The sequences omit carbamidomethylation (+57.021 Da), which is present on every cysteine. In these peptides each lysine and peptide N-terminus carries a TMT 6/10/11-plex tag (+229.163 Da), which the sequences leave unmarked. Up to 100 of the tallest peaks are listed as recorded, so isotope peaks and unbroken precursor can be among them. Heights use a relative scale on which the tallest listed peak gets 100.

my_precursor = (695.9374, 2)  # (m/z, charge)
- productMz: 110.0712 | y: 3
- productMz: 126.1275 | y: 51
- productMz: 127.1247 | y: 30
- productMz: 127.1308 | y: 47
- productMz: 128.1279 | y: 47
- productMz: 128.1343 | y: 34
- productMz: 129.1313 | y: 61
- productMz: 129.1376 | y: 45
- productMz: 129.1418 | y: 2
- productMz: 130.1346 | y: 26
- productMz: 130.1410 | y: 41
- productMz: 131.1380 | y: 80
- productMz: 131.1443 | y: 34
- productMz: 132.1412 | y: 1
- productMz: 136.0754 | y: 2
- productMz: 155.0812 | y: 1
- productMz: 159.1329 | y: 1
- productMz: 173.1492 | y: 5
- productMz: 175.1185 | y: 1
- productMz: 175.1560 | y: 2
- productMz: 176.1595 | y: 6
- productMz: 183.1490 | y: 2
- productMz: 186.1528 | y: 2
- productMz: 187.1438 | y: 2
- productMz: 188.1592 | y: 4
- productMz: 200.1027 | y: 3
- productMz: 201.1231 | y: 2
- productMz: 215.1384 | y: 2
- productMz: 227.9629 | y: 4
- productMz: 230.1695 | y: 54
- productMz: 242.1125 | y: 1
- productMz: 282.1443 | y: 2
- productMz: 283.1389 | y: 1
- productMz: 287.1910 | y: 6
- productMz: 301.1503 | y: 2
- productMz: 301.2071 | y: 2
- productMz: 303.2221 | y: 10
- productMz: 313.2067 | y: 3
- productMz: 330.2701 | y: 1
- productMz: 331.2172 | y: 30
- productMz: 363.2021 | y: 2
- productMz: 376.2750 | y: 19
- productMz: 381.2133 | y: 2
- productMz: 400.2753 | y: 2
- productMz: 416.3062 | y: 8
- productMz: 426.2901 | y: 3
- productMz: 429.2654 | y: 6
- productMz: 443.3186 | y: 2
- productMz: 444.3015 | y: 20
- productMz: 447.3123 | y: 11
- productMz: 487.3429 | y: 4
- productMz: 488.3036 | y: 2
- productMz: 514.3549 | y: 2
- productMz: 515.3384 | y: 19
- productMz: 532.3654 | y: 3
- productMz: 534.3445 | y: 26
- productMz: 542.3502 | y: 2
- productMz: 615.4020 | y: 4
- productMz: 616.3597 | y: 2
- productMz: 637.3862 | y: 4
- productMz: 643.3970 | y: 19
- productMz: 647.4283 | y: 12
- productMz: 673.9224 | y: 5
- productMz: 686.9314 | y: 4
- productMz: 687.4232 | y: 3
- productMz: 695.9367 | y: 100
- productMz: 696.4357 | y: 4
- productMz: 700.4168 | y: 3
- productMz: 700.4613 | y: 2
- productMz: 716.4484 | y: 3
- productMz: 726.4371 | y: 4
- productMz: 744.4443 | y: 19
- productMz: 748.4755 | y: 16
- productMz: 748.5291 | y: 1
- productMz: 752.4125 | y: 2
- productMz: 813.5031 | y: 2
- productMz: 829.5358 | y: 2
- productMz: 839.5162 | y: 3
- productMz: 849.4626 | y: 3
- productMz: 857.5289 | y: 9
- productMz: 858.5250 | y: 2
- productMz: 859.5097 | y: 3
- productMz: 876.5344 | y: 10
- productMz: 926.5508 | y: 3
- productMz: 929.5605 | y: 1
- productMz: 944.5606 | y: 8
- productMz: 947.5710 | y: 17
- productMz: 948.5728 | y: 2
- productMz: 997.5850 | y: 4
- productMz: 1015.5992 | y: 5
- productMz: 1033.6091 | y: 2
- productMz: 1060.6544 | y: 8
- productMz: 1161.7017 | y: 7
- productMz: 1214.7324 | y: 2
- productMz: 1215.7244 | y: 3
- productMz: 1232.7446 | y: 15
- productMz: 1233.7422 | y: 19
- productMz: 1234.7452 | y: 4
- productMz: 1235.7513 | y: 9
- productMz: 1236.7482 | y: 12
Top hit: TIAQTISAK
Match probability: 0.99
Mods: only the fixed ones
Molecular formula: C56[13C]8H113N13[15N]2O18
Precursor error: +0.4 ppm
Explained intensity: 85%
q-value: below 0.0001
Protein match: RE62284p (Ced-12, Q8MS15)
Residues: 258-266
Taxon: Drosophila melanogaster
Measured neutral mass: 1389.860 Da
Order not fixed by the main ion series: none
Labelled peaks: 376.2750 y1, 447.3123 y2, 534.3445 y3, 647.4283 y4, 748.4755 y5, 876.5344 y6, 947.5710 y7, 1060.6544 y8, 331.2172 b1, 444.3015 b2, 515.3384 b3, 643.3970 b4, 744.4443 b5, 857.5289 b6, 944.5606 b7, 1015.5992 b8, 859.5097 y6-NH3, 929.5605 y7-H2O, 426.2901 b2-H2O, 726.4371 b5-H2O, 839.5162 b6-H2O, 926.5508 b7-H2O, 997.5850 b8-H2O, 303.2221 a1, 416.3062 a2, 487.3429 a3, 615.4020 a4, 716.4484 a5, 829.5358 a6, 686.9314 parent-H2O++, 687.4232 parent-NH3++, 695.9367 parent++, 187.1438 internal-TI-CO, 200.1027 internal-AQ, 201.1231 internal-IS, 215.1384 internal-TI, 283.1389 internal-AQT-H2O, 301.1503 internal-AQT, 230.1695 tag ion, 126.1275 reporter ion, 127.1247 reporter ion, 127.1308 reporter ion, 128.1279 reporter ion, 128.1343 reporter ion, 129.1313 reporter ion, 129.1376 reporter ion, 129.1418 reporter ion, 130.1346 reporter ion, 130.1410 reporter ion, 131.1380 reporter ion, 131.1443 reporter ion, 132.1412 reporter ion iso1, 696.4357 parent++ iso1, 858.5250 b6 iso1, 948.5728 y7 iso1

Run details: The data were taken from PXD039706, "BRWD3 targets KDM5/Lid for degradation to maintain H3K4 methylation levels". Organism(s): Drosophila melanogaster. The proteins had been digested by trypsin. These are HCD spectra acquired on Orbitrap Fusion.